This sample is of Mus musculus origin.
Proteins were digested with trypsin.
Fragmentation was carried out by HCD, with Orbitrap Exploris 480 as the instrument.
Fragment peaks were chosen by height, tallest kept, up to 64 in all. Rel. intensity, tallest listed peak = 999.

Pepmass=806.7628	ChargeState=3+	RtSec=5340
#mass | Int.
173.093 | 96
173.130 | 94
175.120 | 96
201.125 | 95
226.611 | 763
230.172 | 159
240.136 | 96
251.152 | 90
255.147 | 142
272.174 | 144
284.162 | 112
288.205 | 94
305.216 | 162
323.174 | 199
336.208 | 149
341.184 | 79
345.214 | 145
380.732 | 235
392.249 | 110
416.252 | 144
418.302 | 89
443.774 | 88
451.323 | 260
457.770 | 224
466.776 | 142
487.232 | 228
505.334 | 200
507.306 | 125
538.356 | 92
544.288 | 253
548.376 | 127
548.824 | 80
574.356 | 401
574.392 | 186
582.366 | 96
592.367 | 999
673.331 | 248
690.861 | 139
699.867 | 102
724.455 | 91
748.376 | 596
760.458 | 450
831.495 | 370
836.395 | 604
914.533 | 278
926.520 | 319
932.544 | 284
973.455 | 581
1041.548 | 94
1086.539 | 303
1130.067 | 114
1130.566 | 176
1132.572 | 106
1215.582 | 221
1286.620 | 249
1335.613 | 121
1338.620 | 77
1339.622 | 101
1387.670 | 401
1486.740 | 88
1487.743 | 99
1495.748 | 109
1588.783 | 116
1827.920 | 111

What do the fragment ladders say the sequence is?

The neutral mass calculated from the precursor m/z 806.7628 and charge 3+ is 2417.267 Da.

y series (read from the C-terminus; start 19.018, water plus a proton):
y1 175.120: +156.102 = R
y2 272.174: +97.054 = P
y ion 544.288: +272.114 = a gap, left open
y ion 673.331: +129.043 = E
y ion 836.395: +163.064 = Y
y ion 973.455: +137.060 = H
y ion 1086.539: +113.084 = L/I
y ion 1215.582: +129.043 = E
y ion 1286.620: +71.038 = A
y ion 1387.670: +101.050 = T
y ion 1486.740: +99.070 = V
Subtract the last y ion from the whole peptide (MH+): 931.53 = a gap, left open

b-ion ladder, read starting at the N-terminus, from a single proton (1.007):
b1 392.249: +391.242 = S with the terminal +304.21
b2 505.334: +113.085 = L/I
b3 592.367: +87.033 = S
b5 760.458: +168.091 = a mass that would fit A + P
b6 831.495: +71.037 = A
b7 932.544: +101.049 = T

Reading, N- to C-terminus: (+304.21)-SLS{168.091}ATVTAELHYE{272.114}PR (unresolved stretches are given as masses). Any L could be I.

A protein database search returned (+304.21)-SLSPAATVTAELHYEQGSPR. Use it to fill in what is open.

The gap of 168.091 is PA, calculated 168.090.
The gap of 272.114 is QGS, calculated 272.112.
Calculated mass 2417.251 Da; observed 2417.267 Da.

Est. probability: 99%
Peak identities: 175.120 = y1 | 272.174 = y2 | 544.288 = y5 | 673.331 = y6 | 836.395 = y7 | 973.455 = y8 | 487.232 = y8++ | 1086.539 = y9 | 1215.582 = y10 | 1286.620 = y11 | 1387.670 = y12 | 1486.740 = y13 | 392.249 = b1 | 505.334 = b2 | 592.367 = b3 | 760.458 = b5 | 831.495 = b6 | 932.544 = b7 | 255.147 = y2-NH3 | 574.356 = b3-H2O | 914.533 = b7-H2O | 173.093 = int. AT | 173.130 = int. LS-CO | 201.125 = int. LS | 240.136 = int. PAA | 251.152 = int. LH | 341.184 = int. PAAT | 305.216 = intact tag | 1487.743 = y13 iso1